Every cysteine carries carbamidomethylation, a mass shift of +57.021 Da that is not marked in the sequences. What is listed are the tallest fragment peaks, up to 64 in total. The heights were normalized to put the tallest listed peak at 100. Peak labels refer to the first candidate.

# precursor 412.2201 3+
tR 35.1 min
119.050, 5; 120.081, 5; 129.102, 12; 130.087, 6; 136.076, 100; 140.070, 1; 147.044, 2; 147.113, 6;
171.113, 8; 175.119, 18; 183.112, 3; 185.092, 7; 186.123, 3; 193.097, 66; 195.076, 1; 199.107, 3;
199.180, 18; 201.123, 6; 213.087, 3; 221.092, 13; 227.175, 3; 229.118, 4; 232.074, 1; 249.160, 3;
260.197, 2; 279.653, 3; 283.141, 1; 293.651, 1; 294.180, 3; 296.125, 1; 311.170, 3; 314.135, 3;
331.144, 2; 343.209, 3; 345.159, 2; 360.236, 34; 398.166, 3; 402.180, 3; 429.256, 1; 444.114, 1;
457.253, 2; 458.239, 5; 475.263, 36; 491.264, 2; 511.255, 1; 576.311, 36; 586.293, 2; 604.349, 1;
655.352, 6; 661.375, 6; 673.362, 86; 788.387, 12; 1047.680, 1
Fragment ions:
175.119,y1+
360.236,y3+
475.263,y4+
576.311,y5+
673.362,y6+
788.387,y7+
221.092,b2+
343.209,y3-NH3+
457.253,y4-H2O+
458.239,y4-NH3+
279.653,y5-H2O++
655.352,y6-H2O+
193.097,a2+
171.113,internal PT-CO
185.092,internal DP-CO
186.123,internal GK
199.107,internal PT
199.180,internal II-CO
201.123,internal ID-CO
213.087,internal DP
227.175,internal II
229.118,internal ID
296.125,internal DPT-H2O
314.135,internal DPT
136.076,imm(Y)
Top candidate: GYIIDPTN(deam)GKR 98%
Formula: C54H87N15O18
Theoretical neutral mass: 1233.6354 Da
Protein: DUF2147 domain-containing protein (FUT82_13195, A0A0B7GRJ3)
Protein positions: 108-118

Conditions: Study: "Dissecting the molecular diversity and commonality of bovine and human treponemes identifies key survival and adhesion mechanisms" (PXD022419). Conditions of this sample: material: cell pellet. Digested with trypsin. The data come from Q Exactive.